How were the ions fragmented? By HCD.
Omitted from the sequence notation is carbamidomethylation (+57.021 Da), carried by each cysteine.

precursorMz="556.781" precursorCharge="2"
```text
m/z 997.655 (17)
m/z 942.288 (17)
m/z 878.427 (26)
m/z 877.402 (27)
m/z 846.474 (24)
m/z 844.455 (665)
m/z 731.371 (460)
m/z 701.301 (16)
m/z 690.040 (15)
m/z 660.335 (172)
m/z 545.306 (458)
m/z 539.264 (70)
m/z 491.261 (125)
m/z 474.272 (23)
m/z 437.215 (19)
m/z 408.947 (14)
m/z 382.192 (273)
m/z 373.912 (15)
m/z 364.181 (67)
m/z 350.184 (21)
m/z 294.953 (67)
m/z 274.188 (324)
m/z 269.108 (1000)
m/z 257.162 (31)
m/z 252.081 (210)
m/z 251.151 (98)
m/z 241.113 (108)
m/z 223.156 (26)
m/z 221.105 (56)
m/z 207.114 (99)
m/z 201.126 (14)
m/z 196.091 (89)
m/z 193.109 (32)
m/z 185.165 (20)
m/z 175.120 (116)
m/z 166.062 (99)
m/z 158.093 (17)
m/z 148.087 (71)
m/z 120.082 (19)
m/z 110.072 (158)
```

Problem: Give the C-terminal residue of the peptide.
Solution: Arginine, written R.

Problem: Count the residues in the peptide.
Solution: Length: 10 residues.

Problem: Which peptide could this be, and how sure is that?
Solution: MHLADAAEVR (0.99)

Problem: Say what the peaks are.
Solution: 110.072 [imm H]; 158.093 [y1-NH3]; 175.120 [y1]; 223.156 [int HL-CO]; 241.113 [a2]; 251.151 [int HL]; 257.162 [y2-NH3]; 269.108 [b2]; 274.188 [y2]; 364.181 [b3-H2O]; 382.192 [b3]; 437.215 [int HLAD]; 474.272 [y4]; 491.261 [y9²⁺]; 545.306 [y5]; 660.335 [y6]; 731.371 [y7]; 844.455 [y8]

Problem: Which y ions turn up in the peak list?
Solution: y1, y2, y4, y5, y6, y7, y8 and y9.

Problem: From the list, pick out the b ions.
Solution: b2 and b3.

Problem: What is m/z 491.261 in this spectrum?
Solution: Peak m/z 491.261 -> y9²⁺: the last 9 residues (HLADAAEVR), charge 2+.